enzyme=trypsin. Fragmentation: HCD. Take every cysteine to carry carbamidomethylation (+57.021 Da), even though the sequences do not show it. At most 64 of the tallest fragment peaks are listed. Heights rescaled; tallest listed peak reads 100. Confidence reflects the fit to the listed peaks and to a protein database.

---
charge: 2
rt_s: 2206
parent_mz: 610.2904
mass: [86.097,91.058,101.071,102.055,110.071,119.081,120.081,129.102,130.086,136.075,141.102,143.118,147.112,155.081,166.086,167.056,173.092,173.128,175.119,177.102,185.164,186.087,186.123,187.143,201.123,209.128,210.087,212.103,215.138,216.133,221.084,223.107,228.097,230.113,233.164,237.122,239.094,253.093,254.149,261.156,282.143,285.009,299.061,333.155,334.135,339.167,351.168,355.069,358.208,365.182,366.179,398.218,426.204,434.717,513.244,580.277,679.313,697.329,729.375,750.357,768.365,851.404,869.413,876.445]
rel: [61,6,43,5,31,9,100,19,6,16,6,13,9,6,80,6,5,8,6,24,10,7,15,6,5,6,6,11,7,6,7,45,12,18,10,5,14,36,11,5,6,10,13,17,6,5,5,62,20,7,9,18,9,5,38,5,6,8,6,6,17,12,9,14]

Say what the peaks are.
  166.086 y1
  223.107 y2
  351.168 y3
  261.156 b2
  398.218 b3
  513.244 b4
  697.329 b6
  768.365 b7
  869.413 b8
  333.155 y3-18
  334.135 y3-17
  679.313 b6-18
  750.357 b7-18
  851.404 b8-18
  426.204 b8-18^2+
  233.164 a2
  155.081 internal-AT-18
  173.092 internal-AT
  186.087 internal-QG
  212.103 internal-TQ-18
  230.113 internal-TQ
  253.093 internal-HD
  366.179 internal-LHD
  86.097 imm L/I
  101.071 imm Q
  110.071 imm H
  120.081 imm F

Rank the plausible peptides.
1. FLHDPSATQGF, probability 99%

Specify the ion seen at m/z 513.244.
m/z 513.244 is b4: the first 4 residues (FLHD), charge 1+.

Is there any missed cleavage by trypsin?
No missed cleavages.

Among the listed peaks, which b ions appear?
b2, b3, b4, b6, b7 and b8.